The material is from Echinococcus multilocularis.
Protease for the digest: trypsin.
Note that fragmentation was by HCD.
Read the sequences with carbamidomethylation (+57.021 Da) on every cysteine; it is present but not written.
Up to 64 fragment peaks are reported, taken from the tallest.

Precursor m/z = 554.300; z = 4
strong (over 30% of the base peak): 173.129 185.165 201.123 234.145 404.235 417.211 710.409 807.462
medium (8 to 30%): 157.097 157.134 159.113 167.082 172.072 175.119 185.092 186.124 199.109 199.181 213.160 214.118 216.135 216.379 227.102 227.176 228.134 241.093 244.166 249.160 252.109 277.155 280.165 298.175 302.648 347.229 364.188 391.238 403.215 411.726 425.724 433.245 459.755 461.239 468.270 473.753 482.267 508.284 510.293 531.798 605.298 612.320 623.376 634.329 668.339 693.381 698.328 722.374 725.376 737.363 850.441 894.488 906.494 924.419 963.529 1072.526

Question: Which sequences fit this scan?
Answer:
#1 HKLEDNLLVNGSSPSLYISK	99%

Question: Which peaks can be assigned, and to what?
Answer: 807.462 is y_7, 404.235 is y_7++, 234.145 is y_2, 710.409 is y_6, 417.211 is b_7-NH3++, 461.239 is internal PSLY, 510.293 is y_4, 425.724 is b_7++, 482.267 is b_8++, 850.441 is b_7, 347.229 is y_3, 963.529 is b_8, 298.175 is internal PSL, 280.165 is internal PSL-H2O, 364.188 is internal SLY, 473.753 is b_8-NH3++, 894.488 is y_8, 737.363 is b_6, 623.376 is y_5, 216.135 is y_2-H2O, 508.284 is b_4, 605.298 is b_5-H2O, 693.381 is y_6-NH3, 531.798 is b_9++

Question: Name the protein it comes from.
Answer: V-type proton ATPase subunit C (EmuJ_000977100, A0A068YFH0), residues 86 to 105.

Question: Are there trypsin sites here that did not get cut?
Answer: Cleavage was missed after K2, for a total of 1.

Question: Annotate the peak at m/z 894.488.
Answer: The peak at m/z 894.488 belongs to y_8, i.e. the last 8 residues (SPSLYISK), charge 1+.